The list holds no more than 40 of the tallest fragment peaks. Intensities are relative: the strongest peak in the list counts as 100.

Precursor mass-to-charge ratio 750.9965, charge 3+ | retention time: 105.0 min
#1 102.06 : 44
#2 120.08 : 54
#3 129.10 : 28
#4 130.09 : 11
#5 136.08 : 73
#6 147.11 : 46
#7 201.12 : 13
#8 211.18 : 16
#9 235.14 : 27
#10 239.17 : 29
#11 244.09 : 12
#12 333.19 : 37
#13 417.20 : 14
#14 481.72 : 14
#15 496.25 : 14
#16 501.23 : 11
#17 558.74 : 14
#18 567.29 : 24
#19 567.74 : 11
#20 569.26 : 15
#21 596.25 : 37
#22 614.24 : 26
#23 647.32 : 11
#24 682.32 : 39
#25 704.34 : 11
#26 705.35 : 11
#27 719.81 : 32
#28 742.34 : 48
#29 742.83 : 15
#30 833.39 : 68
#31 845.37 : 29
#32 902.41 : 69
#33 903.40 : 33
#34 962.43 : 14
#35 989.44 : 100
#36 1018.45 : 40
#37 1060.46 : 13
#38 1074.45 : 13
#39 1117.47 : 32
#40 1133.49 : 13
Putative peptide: FGRQTGGEEGDGASGYDAYWK
Confidence in the match: 99%
Modified residues: none
Formula: C98H135N27O35
Theoretical neutral mass: 2249.9614 Da
Mass error: +2.8 ppm
Organism: Homo sapiens
Measured neutral mass: 2249.968 Da
Stretches of unproven order: F1-G6, G10-D11
Annotated peaks:
102.06	Imm-E
120.08	Imm-F
129.10	y1-H2O
130.09	y1-NH3
136.08	Imm-Y
147.11	y1
244.09	GGE internal
333.19	y2
417.20	b8++
481.72	b9++
496.25	y3
501.23	b10-H2O++
558.74	b11-H2O++
567.29	y4
567.74	b11++
596.25	b12++
647.32	b6
682.32	y5
704.34	b7
833.39	b8
845.37	y6
902.41	y7
962.43	b9
989.44	y8
1060.46	y9
1117.47	y10

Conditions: The origin of the sample is Homo sapiens. Sample conditions: material: colorectal tissue, microdissected cells (FFPE); clinical group: cancer. The proteins underwent trypsin digestion. Fragmentation was carried out by HCD.